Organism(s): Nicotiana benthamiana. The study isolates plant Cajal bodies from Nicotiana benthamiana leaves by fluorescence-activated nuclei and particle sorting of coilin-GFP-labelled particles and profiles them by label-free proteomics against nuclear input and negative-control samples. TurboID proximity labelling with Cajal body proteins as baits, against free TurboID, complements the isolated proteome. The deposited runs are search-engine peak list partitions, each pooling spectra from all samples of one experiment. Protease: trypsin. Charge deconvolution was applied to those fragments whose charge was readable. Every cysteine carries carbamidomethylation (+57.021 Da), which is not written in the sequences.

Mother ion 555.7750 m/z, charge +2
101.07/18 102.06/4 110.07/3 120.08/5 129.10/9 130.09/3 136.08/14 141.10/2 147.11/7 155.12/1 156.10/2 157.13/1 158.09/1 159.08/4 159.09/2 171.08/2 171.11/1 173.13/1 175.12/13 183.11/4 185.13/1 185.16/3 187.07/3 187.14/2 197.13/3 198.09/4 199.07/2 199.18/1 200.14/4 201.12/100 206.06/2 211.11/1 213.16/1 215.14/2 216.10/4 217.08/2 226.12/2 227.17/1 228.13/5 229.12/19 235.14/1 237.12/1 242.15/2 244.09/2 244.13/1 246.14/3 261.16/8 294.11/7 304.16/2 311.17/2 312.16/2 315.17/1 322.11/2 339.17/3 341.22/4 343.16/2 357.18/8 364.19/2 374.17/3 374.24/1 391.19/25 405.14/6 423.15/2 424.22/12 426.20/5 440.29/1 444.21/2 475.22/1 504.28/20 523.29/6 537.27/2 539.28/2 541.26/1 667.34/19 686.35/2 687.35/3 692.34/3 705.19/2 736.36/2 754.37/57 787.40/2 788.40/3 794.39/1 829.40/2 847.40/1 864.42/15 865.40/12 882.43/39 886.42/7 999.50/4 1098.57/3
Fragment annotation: 175.12 [y1+ +R], 304.16 [y2+ +E], 391.19 [y3+ +S], 504.28 [y4+ +I], 667.34 [y5+ +Y], 754.37 [y6+ +S], 882.43 [y7+ +Q], 229.12 [b2+ +DI], 357.18 [b3+ +Q], 444.21 [b4+ +S], 158.09 [y1-NH3+], 374.17 [y3-NH3+], 244.13 [y4-NH3++], 736.36 [y6-H2O+], 864.42 [y7-H2O+], 865.40 [y7-NH3+], 211.11 [b2-H2O+], 339.17 [b3-H2O+], 426.20 [b4-H2O+], 201.12 [a2+], 198.09 [internal QS-H2O], 199.07 [internal SE-H2O], 216.10 [internal QS], 217.08 [internal SE], 242.15 [internal IQ], 364.19 [internal SYI], 101.07 [imm(Q)], 102.06 [imm(E)], 136.08 [imm(Y)]
First choice: DIQSYISER, 0.99
Modifications: none | Theoretical neutral mass: 1109.5353 Da | Residues whose order the peaks leave open: D1-I2